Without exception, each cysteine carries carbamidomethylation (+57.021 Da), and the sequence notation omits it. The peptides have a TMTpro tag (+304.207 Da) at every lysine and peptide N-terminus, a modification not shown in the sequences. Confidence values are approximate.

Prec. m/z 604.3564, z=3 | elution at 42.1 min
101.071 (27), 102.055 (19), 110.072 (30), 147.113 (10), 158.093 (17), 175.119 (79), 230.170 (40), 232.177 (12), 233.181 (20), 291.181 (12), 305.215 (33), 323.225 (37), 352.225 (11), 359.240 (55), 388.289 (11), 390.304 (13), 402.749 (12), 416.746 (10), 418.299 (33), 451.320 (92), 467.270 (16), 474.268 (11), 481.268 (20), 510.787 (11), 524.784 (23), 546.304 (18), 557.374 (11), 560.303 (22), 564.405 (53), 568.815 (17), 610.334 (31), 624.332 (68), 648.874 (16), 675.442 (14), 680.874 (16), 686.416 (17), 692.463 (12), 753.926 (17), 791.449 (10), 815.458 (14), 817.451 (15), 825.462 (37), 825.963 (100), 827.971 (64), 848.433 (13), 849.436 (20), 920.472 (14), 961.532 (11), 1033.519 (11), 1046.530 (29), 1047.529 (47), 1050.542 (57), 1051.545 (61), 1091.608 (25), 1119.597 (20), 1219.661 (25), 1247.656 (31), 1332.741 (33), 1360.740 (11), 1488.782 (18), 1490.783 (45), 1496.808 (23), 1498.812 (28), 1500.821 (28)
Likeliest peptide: RLEEESAQLK [98%]
Mods: only the fixed ones | Calculated monoisotopic mass: 1810.0446 Da | Error: +1.6 ppm | Intensity explained: 38% | Source protein: Rab GTPase-activating protein 1 (RABGAP1, Q9Y3P9) | Taxon: Homo sapiens | Observed mass: 1810.047 Da | Order not shown by the fragments: R1-E3
Identified fragments:
101.071	Q immonium
102.055	E immonium
305.215	cleaved tag
352.225	b(3)++
416.746	b(4)++
451.320	y(1)+
481.268	b(5)++
524.784	b(6)++
546.304	y(7)-NH3++
557.374	b(2)-NH3+
560.303	b(7)++
564.405	y(2)+
610.334	y(8)-H2O++
624.332	b(8)++
675.442	a(3)+
680.874	b(9)++
686.416	b(3)-NH3+
692.463	y(3)+
815.458	b(4)-NH3+
961.532	b(5)+
1091.608	a(7)+
1119.597	b(7)+
1219.661	a(8)+
1247.656	b(8)+
1332.741	y(9)-H2O+
1360.740	b(9)+

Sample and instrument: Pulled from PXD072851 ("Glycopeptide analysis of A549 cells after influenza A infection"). Experimental condition: organism: Homo sapiens; influenza A virus; strain: A549; material: cells; fraction: F14. Cleaved with trypsin. For these spectra the fragmentation method was HCD.